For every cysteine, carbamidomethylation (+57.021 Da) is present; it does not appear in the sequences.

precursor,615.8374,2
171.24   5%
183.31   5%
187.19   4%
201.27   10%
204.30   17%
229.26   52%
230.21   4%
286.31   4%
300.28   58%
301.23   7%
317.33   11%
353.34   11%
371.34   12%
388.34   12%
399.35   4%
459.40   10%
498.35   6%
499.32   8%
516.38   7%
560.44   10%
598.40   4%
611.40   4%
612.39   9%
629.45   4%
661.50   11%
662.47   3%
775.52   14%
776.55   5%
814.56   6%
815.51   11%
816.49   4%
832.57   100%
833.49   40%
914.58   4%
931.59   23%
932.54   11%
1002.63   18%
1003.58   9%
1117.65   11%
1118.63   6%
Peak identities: {"y2-17": 187.19, "a2": 201.27, "y2": 204.30, "b2": 229.26, "b3": 300.28, "y3": 317.33, "a4 or y4-17": 371.34, "y4": 388.34, "b4": 399.35, "y5": 459.40, "y6": 560.44, "y7": 661.50, "y7 isotope": 662.47, "y8": 775.52, "y8 isotope": 776.55, "y9-18": 814.56, "y9-17 or a9": 815.51, "y9": 832.57, "y9 isotope": 833.49, "y10": 931.59, "y10 isotope": 932.54, "y11": 1002.63, "y11 isotope": 1003.58, "y12": 1117.65, "y12 isotope": 1118.63}
Sequence: LDAVGNTTAAIGK - firm
Modifications: none; Calculated monoisotopic mass: 1229.6616 Da; Error: -1.1 ppm; Matched intensity: 84%; Bonds covered: 11 of 12; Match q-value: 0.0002; Observed mass: 1229.660 Da

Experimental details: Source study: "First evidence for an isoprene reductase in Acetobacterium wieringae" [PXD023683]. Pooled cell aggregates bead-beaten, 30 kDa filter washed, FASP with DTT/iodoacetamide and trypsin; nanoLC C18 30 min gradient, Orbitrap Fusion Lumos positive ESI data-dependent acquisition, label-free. Conditions of this sample: organism: enrichment culture (Acetobacterium wieringae and Comamonas sp.); material: cells; medium: H2/bicarbonate minimal medium; treatment: isoprene; time: 10 days. Digest: trypsin. Spectra from Orbitrap Fusion Lumos, fragmentation method HCD. Expect fragment mass errors of up to 0.5 m/z.